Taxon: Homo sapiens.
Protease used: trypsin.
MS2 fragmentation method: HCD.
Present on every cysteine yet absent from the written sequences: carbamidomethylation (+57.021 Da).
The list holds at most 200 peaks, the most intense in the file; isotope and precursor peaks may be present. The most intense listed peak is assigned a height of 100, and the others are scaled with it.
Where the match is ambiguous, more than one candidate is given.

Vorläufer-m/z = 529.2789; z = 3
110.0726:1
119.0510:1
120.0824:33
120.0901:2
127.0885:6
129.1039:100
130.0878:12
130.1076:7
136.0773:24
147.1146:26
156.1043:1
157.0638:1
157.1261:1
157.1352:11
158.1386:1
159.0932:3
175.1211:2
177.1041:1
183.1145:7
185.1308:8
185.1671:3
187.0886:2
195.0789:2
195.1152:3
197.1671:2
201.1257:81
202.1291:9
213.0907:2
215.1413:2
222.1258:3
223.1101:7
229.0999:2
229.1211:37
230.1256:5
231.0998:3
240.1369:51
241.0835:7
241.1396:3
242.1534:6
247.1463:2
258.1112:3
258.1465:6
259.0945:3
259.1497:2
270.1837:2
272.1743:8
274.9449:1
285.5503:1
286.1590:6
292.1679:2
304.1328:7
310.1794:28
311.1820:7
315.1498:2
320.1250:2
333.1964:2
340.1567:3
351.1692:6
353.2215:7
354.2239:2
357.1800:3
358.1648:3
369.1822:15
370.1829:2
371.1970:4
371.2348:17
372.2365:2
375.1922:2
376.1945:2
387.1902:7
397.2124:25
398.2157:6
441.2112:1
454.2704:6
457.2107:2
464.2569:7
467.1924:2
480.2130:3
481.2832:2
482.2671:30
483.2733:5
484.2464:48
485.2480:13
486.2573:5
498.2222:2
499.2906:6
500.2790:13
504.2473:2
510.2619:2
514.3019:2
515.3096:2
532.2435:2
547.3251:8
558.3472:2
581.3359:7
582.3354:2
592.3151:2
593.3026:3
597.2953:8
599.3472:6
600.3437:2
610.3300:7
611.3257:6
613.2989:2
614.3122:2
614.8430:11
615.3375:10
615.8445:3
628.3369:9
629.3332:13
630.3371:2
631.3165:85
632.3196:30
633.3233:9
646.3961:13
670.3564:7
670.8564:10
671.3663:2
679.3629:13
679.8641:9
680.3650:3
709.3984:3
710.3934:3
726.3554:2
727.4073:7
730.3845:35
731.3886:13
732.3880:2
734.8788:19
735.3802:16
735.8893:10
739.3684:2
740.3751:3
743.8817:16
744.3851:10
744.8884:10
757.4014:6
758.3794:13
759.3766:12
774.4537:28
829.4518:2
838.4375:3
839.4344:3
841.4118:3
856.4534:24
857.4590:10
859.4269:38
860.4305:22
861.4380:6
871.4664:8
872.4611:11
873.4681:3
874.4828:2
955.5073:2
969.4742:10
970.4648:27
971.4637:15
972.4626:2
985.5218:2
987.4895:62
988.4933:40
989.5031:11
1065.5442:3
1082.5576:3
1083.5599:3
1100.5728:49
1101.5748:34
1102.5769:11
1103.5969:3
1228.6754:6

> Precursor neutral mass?
The expression (m/z − 1.00728) × 3 evaluates to 1584.815 Da.

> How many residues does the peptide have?
A total of 13 residues.

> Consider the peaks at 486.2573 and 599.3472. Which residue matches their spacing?
The step is 113.0899; leucine or isoleucine (L/I) has residue mass 113.0841 and matches it.

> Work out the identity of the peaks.
- 147.1146: y1 +K
- 310.1794: y2 +Y
- 397.2124: y3 +S
- 484.2464: y4 +S
- 631.3165: y5 +F
- 730.3845: y6 +V
- 859.4269: y7 +E
- 987.4895: y8 +Q
- 1100.5728: y9 +I
- 1228.6754: y10 +K
- 614.8430: y10²⁺
- 679.3629: y11²⁺ +E
- 743.8817: y12²⁺ +E
- 229.1211: b2 +VE
- 358.1648: b3 +E
- 486.2573: b4 +K
- 599.3472: b5 +I
- 727.4073: b6 +Q
- 856.4534: b7 +E
- 129.1039: y1-H2O
- 130.0878: y1-NH3
- 292.1679: y2-H2O
- 613.2989: y5-H2O
- 357.1800: y6-NH3²⁺
- 841.4118: y7-H2O
- 969.4742: y8-H2O
- 970.4648: y8-NH3
- 1082.5576: y9-H2O
- 670.3564: y11-H2O²⁺
- 734.8788: y12-H2O²⁺
- 340.1567: b3-H2O
- 581.3359: b5-H2O
- 709.3984: b6-H2O
- 838.4375: b7-H2O
- 201.1257: a2
- 231.0998: int(EE-CO)
- 240.1369: int(EK-H2O)
- 241.0835: int(EE-H2O)
- 242.1534: int(IQ)
- 247.1463: int(VF)
- 258.1112: int(QE)
- 258.1465: int(EK)
- 259.0945: int(EE)
- 353.2215: int(EKI-H2O)
- 369.1822: int(EEK-H2O)
- 371.1970: int(IQE)
- 371.2348: int(EKI)
- 387.1902: int(EEK)
- 499.2906: int(EKIQ)
- 500.2790: int(EEKI)
- 504.2473: int(QEVF)
- 120.0824: imm F
- 136.0773: imm Y
- 130.1076: y1-H2O iso1
- 202.1291: a2 iso1
- 230.1256: b2 iso1
- 241.1396: int(EK-H2O) iso1
- 259.1497: int(EK) iso1
- 311.1820: y2 iso1
- 354.2239: int(EKI-H2O) iso1
- 370.1829: int(EEK-H2O) iso1
- 372.2365: int(EKI) iso1
- 398.2157: y3 iso1
- 485.2480: y4 iso1
- 582.3354: b5-H2O iso1
- 632.3196: y5 iso1
- 633.3233: y5 iso2
- 670.8564: y11-H2O²⁺ iso1
- 679.8641: y11²⁺ iso1
- 680.3650: y11²⁺ iso2
- 731.3886: y6 iso1
- 732.3880: y6 iso2
- 735.3802: y12-H2O²⁺ iso1
- 744.3851: y12²⁺ iso1
- 744.8884: y12²⁺ iso2
- 839.4344: b7-H2O iso1
- 857.4590: b7 iso1
- 860.4305: y7 iso1
- 861.4380: y7 iso2
- 971.4637: y8-NH3 iso1
- 972.4626: y8-NH3 iso2
- 988.4933: y8 iso1
- 989.5031: y8 iso2
- 1083.5599: y9-H2O iso1
- 1101.5748: y9 iso1
- 1102.5769: y9 iso2

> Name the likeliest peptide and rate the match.
VEEKIQEVFSSYK (confident, 99%)
Likely interfering peptide: AIIEDLEPR, 2+, precursor 528.29. Ions: y1 175.1211, b2 185.1308, y2 272.1743, y4 514.3019, y5 629.3332, y6 758.3794, y7 871.4664